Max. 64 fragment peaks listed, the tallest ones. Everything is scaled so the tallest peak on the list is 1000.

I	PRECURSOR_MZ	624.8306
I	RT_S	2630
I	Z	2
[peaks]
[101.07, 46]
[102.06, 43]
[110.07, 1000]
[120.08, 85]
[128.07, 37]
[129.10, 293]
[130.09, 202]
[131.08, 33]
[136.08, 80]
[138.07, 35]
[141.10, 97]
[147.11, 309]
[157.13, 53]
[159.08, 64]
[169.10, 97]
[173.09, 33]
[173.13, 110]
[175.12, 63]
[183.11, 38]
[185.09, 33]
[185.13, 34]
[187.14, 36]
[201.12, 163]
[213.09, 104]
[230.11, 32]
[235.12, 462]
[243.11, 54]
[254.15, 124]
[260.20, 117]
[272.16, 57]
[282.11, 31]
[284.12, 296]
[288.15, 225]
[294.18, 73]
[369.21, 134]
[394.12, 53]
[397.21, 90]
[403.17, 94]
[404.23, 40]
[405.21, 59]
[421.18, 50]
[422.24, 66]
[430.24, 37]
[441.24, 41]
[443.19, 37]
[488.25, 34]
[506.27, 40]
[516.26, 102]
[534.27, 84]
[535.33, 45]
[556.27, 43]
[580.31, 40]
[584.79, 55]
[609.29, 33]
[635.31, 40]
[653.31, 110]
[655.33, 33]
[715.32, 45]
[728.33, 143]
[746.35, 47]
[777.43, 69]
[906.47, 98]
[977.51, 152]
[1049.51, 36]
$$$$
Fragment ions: y1 (147.11), y2 (294.18), y3 (422.24), y6 (777.43), y7 (906.47), y8 (977.51), b2 (159.08), b3 (272.16), y1-H2O (129.10), y1-NH3 (130.09), y3-H2O (404.23), y3-NH3 (405.21), y10-H2O++ (580.31), b3-H2O (254.15), a2 (131.08), internal AENQ (443.19), imm Q (101.07), imm E (102.06), imm F (120.08)
Assignment: ASIAENQIQFK (prob. 99%)
Mods: none; Formula: C55H89N15O18; Explained intensity: 29%; Bond coverage: 7 of 10; Measured neutral mass: 1247.647 Da; Order not shown by the fragments: A1-S2, N6-I8

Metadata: Source species: Drosophila melanogaster. Proteolytic enzyme: trypsin. Fragment spectra were generated by HCD and measured on Q Exactive.